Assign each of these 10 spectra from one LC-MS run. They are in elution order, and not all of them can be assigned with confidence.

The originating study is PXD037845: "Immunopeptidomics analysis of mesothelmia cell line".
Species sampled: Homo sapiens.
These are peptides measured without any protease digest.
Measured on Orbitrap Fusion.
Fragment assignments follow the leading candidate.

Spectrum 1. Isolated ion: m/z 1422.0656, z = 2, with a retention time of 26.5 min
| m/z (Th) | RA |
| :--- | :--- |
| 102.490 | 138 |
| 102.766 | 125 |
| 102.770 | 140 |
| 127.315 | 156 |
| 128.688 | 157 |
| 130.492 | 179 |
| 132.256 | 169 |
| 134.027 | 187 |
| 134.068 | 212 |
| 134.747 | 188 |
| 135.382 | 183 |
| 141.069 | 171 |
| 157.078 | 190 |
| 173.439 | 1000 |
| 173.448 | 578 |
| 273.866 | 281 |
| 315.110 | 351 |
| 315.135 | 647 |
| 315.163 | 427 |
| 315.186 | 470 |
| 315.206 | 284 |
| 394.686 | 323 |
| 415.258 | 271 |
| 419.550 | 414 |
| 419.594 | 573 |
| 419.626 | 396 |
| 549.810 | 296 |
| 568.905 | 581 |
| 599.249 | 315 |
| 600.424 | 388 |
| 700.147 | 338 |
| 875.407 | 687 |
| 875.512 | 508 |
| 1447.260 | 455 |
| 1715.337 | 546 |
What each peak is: none made
Top candidate: not identified

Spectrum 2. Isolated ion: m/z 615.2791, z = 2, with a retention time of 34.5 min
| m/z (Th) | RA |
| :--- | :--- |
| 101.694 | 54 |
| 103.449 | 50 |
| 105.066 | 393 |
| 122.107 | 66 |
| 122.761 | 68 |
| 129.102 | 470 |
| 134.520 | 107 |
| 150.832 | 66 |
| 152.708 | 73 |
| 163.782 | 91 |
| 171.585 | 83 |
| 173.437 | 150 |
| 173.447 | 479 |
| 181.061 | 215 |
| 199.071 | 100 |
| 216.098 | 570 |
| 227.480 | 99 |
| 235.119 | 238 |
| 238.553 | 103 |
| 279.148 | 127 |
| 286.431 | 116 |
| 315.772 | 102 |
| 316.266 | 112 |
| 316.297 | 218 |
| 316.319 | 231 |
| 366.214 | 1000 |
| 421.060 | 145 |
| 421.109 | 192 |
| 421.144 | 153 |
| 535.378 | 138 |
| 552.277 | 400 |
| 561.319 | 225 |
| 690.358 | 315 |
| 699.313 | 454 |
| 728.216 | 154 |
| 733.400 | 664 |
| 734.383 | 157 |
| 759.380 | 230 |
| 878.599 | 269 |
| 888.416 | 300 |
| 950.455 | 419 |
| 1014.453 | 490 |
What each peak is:
m/z 366.214: y3 +PHL
m/z 552.277: y5 +GE
m/z 699.313: y6 +M[Oxidation]
m/z 1014.453: y9 +SEV
m/z 216.098: b2 +SQ
m/z 734.383: y7-CH4SO
m/z 950.455: y9-CH4SO
m/z 199.071: b2-NH3
Top candidate: SQSEVM[Oxidation]GEPHL (90%)

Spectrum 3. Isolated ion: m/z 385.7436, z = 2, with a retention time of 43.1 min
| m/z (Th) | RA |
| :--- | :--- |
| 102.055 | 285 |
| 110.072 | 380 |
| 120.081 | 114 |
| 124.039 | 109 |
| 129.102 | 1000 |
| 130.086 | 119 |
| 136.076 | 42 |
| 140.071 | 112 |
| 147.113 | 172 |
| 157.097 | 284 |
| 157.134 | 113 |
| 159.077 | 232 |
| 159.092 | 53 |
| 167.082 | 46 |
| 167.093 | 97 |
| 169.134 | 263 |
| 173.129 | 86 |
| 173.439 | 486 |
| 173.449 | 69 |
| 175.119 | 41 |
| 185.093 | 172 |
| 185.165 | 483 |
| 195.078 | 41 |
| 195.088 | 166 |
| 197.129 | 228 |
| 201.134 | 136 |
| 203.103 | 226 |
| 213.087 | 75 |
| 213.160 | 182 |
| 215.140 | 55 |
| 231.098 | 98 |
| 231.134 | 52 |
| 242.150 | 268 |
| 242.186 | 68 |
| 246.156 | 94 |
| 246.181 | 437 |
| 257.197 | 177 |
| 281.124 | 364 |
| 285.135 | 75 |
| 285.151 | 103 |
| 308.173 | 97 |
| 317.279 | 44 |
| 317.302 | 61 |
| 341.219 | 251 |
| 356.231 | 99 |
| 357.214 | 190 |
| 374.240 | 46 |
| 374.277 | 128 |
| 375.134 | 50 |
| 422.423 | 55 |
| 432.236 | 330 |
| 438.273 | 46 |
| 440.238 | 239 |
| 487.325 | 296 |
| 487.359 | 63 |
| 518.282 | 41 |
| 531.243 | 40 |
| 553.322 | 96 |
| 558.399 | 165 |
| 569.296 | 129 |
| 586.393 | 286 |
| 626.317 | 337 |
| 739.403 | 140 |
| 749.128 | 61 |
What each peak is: none made
Top candidate: no peptide assigned

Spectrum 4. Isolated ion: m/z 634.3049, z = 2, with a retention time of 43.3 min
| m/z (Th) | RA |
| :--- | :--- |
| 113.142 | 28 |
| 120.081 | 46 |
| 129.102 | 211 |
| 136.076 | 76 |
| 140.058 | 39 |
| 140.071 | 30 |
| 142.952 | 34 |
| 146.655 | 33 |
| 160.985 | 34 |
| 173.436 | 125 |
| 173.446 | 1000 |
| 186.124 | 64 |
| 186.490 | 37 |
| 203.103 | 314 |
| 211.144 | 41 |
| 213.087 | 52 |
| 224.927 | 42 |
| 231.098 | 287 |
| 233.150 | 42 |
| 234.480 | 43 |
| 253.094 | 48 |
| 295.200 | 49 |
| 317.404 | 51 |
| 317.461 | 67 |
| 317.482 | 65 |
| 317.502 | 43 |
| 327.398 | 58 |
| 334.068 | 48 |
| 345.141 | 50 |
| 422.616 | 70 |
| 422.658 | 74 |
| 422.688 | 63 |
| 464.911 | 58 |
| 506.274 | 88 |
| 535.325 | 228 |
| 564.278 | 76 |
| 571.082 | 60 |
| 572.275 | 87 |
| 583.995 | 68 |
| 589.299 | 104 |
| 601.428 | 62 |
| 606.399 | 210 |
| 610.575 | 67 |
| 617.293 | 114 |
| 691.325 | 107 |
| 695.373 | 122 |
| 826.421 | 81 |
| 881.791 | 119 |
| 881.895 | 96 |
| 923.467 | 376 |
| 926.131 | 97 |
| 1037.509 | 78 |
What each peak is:
m/z 233.150: y2 +TI
m/z 695.373: y7
m/z 826.421: y8 +M
m/z 923.467: y9 +P
m/z 1037.509: y10 +N
m/z 231.098: b2 +TE
m/z 345.141: b3 +N
m/z 213.087: b2-H2O
m/z 203.103: a2
m/z 136.076: immonium Y
Top candidate: TENPMGGYGKTI (90%)

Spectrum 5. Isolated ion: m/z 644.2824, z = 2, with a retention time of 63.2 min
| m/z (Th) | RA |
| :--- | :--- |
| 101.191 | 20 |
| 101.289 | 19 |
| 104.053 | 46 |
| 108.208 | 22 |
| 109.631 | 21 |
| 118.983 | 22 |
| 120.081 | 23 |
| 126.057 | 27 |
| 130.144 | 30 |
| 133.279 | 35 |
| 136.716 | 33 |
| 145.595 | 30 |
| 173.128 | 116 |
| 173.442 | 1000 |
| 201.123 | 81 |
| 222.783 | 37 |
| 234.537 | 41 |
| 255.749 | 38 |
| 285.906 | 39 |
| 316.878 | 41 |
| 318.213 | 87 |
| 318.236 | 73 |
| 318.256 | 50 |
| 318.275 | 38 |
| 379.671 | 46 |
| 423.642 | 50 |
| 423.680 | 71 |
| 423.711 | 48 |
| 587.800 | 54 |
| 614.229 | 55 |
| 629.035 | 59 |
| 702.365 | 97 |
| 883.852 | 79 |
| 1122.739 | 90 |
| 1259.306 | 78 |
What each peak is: none made
Top candidate: none found

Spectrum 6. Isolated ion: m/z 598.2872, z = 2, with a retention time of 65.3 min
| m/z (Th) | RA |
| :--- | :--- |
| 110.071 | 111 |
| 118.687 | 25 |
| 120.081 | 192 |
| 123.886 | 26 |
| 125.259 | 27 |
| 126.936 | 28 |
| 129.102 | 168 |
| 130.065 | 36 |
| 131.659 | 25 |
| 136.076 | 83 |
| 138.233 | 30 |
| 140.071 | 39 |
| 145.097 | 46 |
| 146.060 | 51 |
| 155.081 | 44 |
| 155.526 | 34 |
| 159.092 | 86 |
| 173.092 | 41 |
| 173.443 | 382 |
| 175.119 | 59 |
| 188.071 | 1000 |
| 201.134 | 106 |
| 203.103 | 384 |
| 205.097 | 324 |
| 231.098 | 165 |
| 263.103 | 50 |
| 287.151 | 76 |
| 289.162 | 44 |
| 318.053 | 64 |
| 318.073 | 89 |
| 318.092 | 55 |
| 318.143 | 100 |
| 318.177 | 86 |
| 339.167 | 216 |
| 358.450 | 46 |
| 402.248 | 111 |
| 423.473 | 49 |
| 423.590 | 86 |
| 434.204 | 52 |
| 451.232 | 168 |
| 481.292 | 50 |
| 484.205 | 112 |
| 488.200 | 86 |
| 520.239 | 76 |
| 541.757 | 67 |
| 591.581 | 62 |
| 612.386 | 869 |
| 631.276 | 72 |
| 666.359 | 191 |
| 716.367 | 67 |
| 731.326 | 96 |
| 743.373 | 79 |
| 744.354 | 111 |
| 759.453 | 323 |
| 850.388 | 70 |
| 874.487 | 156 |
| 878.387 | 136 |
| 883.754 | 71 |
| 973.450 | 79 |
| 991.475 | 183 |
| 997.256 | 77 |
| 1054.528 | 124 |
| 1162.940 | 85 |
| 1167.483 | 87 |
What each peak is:
m/z 205.097: y1 +W
m/z 231.098: b2 +TE
m/z 488.200: b4 +QE
m/z 731.326: b6 +KD
m/z 878.387: b7 +F
m/z 991.475: b8 +L
m/z 203.103: a2
m/z 520.239: internal EKDF
m/z 120.081: immonium F
m/z 159.092: immonium W
Top candidate: TEQEKDFLW (85%); none of these (15%)

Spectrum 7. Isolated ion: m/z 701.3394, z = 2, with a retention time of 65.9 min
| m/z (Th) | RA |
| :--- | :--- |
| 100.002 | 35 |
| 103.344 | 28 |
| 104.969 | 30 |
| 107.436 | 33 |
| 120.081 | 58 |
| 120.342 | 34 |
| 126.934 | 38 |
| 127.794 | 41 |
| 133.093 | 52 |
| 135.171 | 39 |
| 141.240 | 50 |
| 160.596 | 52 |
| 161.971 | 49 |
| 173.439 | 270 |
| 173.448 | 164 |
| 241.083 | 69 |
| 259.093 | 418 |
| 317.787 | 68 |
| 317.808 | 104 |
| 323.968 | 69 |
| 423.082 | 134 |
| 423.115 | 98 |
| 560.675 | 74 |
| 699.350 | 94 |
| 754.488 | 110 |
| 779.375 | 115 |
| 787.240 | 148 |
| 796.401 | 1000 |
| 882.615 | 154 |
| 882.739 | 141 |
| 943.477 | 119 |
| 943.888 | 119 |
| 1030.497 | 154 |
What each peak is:
m/z 699.350: y5
m/z 796.401: y6 +P
m/z 943.477: y7 +F
m/z 1030.497: y8 +S
m/z 259.093: b2 +EE
m/z 779.375: y6-NH3
m/z 241.083: b2-H2O
m/z 120.081: immonium F
Top candidate: EEISFPPTYRY (99%)

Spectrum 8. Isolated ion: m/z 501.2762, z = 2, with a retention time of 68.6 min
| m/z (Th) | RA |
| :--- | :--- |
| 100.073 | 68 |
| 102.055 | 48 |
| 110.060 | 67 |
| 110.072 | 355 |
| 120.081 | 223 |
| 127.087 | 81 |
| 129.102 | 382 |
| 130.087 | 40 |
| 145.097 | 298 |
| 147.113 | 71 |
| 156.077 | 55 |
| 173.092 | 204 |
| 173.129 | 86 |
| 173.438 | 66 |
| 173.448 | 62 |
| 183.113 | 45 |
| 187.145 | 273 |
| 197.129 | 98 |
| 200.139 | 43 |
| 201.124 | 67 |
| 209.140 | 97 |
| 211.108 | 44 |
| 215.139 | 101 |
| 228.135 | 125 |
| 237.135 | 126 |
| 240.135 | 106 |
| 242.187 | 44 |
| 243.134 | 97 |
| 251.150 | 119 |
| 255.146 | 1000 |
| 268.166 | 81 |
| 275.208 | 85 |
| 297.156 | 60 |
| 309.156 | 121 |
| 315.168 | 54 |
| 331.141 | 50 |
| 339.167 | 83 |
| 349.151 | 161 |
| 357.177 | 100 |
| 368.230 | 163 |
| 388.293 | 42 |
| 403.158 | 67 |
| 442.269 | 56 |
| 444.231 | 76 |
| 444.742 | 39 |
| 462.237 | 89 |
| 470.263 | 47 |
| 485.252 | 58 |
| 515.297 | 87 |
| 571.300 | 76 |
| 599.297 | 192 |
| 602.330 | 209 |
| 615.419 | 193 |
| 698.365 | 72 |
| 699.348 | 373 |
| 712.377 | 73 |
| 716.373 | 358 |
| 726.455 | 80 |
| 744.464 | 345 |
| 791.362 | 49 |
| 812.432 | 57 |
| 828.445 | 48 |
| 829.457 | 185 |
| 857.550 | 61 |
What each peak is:
m/z 255.146: y2 +HV
m/z 368.230: y3 +I
m/z 515.297: y4 +F
m/z 602.330: y5 +S
m/z 716.373: y6 +N
m/z 829.457: y7 +L
m/z 173.092: b2 +AT
m/z 237.135: y2-H2O
m/z 698.365: y6-H2O
m/z 699.348: y6-NH3
m/z 812.432: y7-NH3
m/z 268.166: b3-H2O
m/z 145.097: a2
m/z 187.145: internal TL-CO
m/z 197.129: internal TL-H2O
m/z 200.139: internal LN-CO
m/z 215.139: internal TL
m/z 228.135: internal LN
m/z 251.150: internal IH
m/z 297.156: internal LNS-H2O
m/z 315.168: internal LNS
m/z 331.141: internal NSF-H2O
m/z 349.151: internal NSF
m/z 462.237: internal LNSF
m/z 485.252: internal SFIH
m/z 110.072: immonium H
m/z 120.081: immonium F
Top candidate: ATLNSFIHV (99%)

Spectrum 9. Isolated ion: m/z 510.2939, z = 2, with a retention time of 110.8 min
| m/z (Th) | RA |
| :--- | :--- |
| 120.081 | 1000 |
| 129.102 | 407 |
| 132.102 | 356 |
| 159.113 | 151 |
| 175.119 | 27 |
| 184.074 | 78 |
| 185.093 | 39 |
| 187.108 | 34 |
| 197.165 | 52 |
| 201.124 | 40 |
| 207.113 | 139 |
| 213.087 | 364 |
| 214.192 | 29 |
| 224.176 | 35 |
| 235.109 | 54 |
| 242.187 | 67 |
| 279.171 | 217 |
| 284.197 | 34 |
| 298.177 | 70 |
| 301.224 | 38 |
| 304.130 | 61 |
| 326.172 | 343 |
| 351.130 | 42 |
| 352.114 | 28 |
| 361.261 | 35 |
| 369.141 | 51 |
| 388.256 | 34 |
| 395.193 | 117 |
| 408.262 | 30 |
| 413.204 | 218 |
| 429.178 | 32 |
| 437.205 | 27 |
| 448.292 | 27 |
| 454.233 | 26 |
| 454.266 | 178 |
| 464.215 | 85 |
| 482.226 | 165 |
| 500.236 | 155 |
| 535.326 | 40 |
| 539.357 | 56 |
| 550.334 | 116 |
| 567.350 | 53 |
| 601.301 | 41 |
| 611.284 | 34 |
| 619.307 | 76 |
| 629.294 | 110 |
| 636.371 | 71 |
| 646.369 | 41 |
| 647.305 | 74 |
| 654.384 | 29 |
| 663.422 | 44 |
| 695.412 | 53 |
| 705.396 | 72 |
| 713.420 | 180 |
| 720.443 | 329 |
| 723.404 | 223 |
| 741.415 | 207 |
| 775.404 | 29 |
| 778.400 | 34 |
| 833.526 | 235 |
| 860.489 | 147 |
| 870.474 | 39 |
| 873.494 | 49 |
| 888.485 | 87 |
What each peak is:
m/z 132.102: y1 +L
m/z 279.171: y2 +F
m/z 778.400: y7
m/z 242.187: b2 +KI
m/z 454.266: b4 +PD
m/z 567.350: b5 +I
m/z 654.384: b6 +S
m/z 741.415: b7 +S
m/z 888.485: b8 +F
m/z 224.176: b2-H2O
m/z 636.371: b6-H2O
m/z 723.404: b7-H2O
m/z 870.474: b8-H2O
m/z 214.192: a2
m/z 539.357: a5
m/z 713.420: a7
m/z 860.489: a8
m/z 326.172: internal IPD
m/z 413.204: internal PDIS
m/z 500.236: internal PDISS
m/z 647.305: internal PDISSF
m/z 120.081: immonium F
Top candidate: KIPDISSFL (95%)

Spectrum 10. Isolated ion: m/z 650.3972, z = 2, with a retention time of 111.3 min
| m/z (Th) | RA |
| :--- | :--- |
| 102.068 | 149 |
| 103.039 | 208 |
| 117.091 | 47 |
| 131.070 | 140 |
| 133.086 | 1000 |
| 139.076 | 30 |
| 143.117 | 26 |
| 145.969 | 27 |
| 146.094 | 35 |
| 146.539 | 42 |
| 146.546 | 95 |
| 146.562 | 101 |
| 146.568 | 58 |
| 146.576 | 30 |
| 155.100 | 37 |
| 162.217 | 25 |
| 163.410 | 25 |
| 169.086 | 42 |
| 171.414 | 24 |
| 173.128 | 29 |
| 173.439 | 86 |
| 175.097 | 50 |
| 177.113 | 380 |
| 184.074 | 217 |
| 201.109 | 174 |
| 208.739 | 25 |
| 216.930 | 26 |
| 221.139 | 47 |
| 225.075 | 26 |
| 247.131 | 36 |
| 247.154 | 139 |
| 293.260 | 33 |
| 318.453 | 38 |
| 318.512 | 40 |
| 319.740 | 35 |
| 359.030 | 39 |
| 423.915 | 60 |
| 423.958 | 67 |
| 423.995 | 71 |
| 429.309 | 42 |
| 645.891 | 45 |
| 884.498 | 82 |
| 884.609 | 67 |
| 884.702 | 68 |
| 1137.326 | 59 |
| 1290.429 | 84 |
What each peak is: none made
Top candidate: no peptide assigned